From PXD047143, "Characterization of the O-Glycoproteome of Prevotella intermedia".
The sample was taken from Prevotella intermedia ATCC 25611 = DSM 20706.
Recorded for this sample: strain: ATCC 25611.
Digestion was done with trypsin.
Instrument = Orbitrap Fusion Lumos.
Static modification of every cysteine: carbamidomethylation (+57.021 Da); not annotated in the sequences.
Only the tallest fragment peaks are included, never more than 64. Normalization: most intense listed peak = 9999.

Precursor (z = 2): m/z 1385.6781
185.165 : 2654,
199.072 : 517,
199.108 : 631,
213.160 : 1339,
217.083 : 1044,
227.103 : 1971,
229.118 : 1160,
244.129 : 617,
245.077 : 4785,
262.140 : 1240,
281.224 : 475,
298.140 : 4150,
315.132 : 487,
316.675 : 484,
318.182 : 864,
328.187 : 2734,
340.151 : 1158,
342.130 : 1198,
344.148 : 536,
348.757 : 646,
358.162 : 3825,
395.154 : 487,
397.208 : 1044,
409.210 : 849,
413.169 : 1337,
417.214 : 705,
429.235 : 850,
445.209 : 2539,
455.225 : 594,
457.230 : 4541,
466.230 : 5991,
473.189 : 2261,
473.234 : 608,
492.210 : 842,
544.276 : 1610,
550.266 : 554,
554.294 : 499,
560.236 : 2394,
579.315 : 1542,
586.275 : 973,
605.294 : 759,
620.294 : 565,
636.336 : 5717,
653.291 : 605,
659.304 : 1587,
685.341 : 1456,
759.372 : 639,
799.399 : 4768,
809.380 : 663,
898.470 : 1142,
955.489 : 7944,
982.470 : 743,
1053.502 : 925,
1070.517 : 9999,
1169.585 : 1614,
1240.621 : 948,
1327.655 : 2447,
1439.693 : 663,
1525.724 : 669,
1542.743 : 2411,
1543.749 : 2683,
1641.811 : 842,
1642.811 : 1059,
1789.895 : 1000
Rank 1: VIDEIDPEAFVSQSAVN[Deamidated]GVYGIGFDK (confidence 0.99)
Modified residues: deamidation on N17; Molecular formula: C125H188N28O43; Calculated monoisotopic mass: 2769.3385 Da; Precursor error: +1.1 ppm; Share of listed intensity explained: 83%; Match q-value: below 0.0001; Neutral mass: 2769.342 Da; Order not shown by the fragments: V1-I2, I5-D6, P7-A9, S12-Q13, D25-K26
Fragment ions:
ion	m/z
a2	185.165
internal PE-CO	199.108
b2	213.160
internal DE-CO	217.083
internal PE	227.103
internal ID	229.118
y2-H2O	244.129
internal DE	245.077
y2	262.140
internal PEA	298.140
internal AFV	318.182
b3	328.187
internal IDE-H2O	340.151
internal DPE	342.130
internal IDE	358.162
y3	409.210
internal DPEA	413.169
a4	429.235
internal PEAF	445.209
b4	457.230
y4	466.230
internal DEID	473.189
internal PEAFV	544.276
y5	579.315
y6	636.336
b6	685.341
y7	799.399
y8	898.470
y9	955.489
b9	982.470
y10	1070.517
y11	1169.585
y12	1240.621
y13	1327.655
y15-NH3	1525.724
y15	1542.743
y15 isotope	1543.749
y16	1641.811
y16 isotope	1642.811